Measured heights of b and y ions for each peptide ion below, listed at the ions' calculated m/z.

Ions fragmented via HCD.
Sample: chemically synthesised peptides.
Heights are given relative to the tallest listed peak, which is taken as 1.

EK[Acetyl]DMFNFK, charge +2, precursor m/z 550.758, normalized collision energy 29
(147.11 0.330) <y1>
(294.18 0.220) <y2>
(300.16 0.050) <b2>
(408.22 0.260) <y3>
(486.24 0.140) <y7^2>
(555.29 0.400) <y4>
(686.33 0.210) <y5>
(801.36 1.000) <y6>

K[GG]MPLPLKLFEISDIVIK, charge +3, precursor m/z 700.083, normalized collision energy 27
(147.11 0.030) <y1>
(260.20 0.030) <y2>
(359.27 0.020) <y3>
(374.19 0.310) <b2>
(472.35 0.030) <y4>
(518.32 0.060) <b8^2>
(584.32 0.050) <b4>
(587.38 0.010) <y5>
(591.86 0.040) <b9^2>
(652.89 0.030) <y11^2>
(656.38 0.030) <b10^2>
(674.41 0.060) <y6>
(712.92 0.020) <b11^2>
(757.96 0.280) <y13^2>
(787.49 0.080) <y7>
(794.46 0.060) <b6>
(813.95 0.030) <b13^2>
(863.03 1.000) <y15^2>
(870.49 0.040) <b14^2>
(916.53 0.110) <y8>
(920.03 0.030) <b15^2>
(922.55 0.020) <b7>
(928.55 0.050) <y16^2>
(976.57 0.010) <b16^2>
(1063.60 0.120) <y9>
(1176.69 0.070) <y10>
(1304.78 0.020) <y11>
(1514.92 0.010) <y13>

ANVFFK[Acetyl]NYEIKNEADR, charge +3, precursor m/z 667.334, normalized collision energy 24
(175.12 0.030) <y1>
(186.09 0.290) <b2>
(285.16 0.130) <b3>
(361.18 0.010) <y3>
(423.23 0.020) <y7^2>
(432.22 0.030) <b4>
(569.28 0.010) <y9^2>
(604.27 0.020) <y5>
(626.30 0.080) <y10^2>
(711.35 0.220) <y11^2>
(732.36 0.030) <y6>
(784.89 0.630) <y12^2>
(845.45 0.010) <y7>
(858.42 1.000) <y13^2>
(907.96 0.290) <y14^2>
(964.98 0.010) <y15^2>
(974.49 0.010) <y8>